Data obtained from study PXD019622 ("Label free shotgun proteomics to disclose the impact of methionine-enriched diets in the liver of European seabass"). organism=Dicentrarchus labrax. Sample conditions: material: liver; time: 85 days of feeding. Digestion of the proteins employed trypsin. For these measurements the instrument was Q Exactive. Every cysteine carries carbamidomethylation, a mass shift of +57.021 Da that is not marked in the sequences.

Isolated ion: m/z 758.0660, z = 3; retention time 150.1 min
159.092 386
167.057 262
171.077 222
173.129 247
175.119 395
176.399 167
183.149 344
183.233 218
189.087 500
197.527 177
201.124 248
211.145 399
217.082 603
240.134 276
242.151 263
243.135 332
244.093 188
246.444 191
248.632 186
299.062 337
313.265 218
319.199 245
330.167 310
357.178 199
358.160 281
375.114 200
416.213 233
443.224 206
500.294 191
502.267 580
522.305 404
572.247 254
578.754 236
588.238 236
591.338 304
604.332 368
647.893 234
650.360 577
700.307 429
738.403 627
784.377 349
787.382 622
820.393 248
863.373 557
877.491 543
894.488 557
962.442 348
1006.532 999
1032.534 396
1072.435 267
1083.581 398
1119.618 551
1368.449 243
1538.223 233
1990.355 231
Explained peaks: y1 (175.119); a2 (189.087); b2 (217.082); b3 (330.167); int. IEN (357.178); int. LED (358.160); int. NIQS (443.224); y4 (522.305); y5 (650.360); b7 (784.377); y7 (877.491); y8 (1006.532); y9 (1119.618)
Leading candidate: SELEDPLLQQIENIQSFLR (confidence 99%)
Elemental formula: C100H162N26O34; Error: +0.7 ppm; Bond coverage: 9 of 18; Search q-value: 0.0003; Taxon: Dicentrarchus labrax; Neutral mass: 2271.176 Da; Residues the ladder does not order: S1-E2, E4-L7, L8-Q10, N13-I14, S16-L18